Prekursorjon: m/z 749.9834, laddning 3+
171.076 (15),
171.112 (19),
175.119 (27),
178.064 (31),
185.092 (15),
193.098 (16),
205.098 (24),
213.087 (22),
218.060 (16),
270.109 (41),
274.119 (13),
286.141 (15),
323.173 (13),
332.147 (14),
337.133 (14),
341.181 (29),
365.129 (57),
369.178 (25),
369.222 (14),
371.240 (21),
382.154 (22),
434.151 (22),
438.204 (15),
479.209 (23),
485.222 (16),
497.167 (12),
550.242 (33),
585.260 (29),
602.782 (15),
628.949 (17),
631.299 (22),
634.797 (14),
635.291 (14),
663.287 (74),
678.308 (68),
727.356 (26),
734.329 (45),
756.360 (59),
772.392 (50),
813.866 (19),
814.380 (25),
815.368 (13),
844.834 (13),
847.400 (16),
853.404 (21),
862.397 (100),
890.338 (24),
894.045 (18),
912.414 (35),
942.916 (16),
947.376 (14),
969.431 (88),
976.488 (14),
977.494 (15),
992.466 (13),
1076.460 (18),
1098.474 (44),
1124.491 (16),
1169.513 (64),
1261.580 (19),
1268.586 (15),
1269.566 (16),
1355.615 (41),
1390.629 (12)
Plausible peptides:
1. FGC(cam)C(cam)PDGVSVAEGPHQAGC(cam)SR	very strong, 99%
Modifications: carbamidomethylation on C3, carbamidomethylation on C4 and carbamidomethylation on C19
Formula: C90H138N30O32S3
Calculated monoisotopic mass: 2246.9256 Da
Intensity explained: 55%
Observed mass: 2246.928 Da
Residues whose order the peaks leave open: F1-G2, G7-V8, G18-S20
Peaks accounted for: 175.119 y1, 479.209 y4, 550.242 y5, 678.308 y6, 815.368 y7, 912.414 y8, 969.431 y9, 485.222 y9^2+, 1098.474 y10, 1169.513 y11, 585.260 y11^2+, 1268.586 y12, 634.797 y12^2+, 1355.615 y13, 756.360 y15^2+, 813.866 y16^2+, 862.397 y17^2+, 205.098 b2, 365.129 b3, 853.404 y17-H2O^2+, 337.133 a3, 171.112 internal VA, 185.092 internal PD-CO, 213.087 internal PD, 218.060 internal GC(cam), 270.109 internal PDG, 369.178 internal PDGV

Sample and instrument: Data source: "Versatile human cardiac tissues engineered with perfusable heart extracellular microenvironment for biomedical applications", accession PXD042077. The analysed material came from Sus scrofa domesticus. Proteolysis: trypsin. Instrument and fragmentation method: Q Exactive HF, HCD.